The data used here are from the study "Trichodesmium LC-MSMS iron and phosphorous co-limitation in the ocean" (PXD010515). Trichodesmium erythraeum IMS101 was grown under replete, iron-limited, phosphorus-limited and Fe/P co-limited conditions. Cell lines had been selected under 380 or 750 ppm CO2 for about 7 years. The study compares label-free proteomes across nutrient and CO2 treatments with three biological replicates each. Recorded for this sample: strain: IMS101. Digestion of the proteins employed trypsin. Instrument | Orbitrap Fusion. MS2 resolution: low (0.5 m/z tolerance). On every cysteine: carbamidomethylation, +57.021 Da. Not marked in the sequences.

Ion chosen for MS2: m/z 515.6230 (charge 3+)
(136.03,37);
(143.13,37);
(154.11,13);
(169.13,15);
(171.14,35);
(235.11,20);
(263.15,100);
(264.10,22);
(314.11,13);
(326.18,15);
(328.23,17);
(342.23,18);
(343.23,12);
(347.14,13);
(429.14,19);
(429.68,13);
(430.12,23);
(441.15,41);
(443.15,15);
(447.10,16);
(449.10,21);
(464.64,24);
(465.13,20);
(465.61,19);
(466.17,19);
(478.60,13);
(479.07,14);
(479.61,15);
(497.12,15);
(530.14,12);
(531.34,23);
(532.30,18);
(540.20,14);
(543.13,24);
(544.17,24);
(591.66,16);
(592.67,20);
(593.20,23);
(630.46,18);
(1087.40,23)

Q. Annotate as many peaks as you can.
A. y3 = 347.14 | y5 = 531.34 | y6 = 630.46 | y9++ = 479.61 | y10++ = 544.17 | y11++ = 593.20 | b2 = 263.15 | b3-H2O = 342.23 | b4-H2O = 441.15 | a2 = 235.11 | immonium Y = 136.03

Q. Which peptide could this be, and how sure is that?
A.
* VYPVEDVLVAIEAK	near certain

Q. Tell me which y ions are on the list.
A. y3, y5, y6, y9, y10 and y11.

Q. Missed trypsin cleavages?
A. Missed sites: 0.

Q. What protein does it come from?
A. Leucine--tRNA ligase (leuS, Q114V5), residues 724 to 737.

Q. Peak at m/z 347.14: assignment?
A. The signal at m/z 347.14 corresponds to y3, namely the last 3 residues (EAK), charge 1+.